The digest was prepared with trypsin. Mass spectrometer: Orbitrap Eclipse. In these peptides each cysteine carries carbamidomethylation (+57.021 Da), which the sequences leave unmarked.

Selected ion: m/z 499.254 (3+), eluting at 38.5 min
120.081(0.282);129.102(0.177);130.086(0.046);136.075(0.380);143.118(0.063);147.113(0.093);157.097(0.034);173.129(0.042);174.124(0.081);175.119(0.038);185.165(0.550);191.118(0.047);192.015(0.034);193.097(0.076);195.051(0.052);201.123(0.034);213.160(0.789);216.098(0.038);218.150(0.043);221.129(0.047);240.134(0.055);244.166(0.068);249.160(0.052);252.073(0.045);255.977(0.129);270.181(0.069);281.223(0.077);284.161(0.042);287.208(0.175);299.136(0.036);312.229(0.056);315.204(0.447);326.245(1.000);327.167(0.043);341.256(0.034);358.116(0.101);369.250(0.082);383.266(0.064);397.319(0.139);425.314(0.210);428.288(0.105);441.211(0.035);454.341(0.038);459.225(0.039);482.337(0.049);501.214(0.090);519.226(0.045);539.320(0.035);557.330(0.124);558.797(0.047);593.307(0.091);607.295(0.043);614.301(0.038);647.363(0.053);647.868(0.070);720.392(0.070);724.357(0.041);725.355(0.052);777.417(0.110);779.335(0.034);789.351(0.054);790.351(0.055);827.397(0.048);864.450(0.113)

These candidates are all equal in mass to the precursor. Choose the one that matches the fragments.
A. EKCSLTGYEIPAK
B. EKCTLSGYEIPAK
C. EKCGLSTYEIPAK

It is B, EKCTLSGYEIPAK. How many b and y ions match? 7 for A, 9 for B and 6 for C.

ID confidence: confident
Marked peaks: 129.102 -> y1-H2O, 130.086 -> y1-NH3, 136.075 -> imm Y, 147.113 -> y1, 201.123 -> y2-NH3, 218.150 -> y2, 240.134 -> b2-H2O, 315.204 -> y3, 428.288 -> y4, 501.214 -> b4-H2O, 519.226 -> b4, 539.320 -> y5-H2O, 557.330 -> y5, 614.301 -> b5-H2O, 720.392 -> y6, 777.417 -> y7, 864.450 -> y8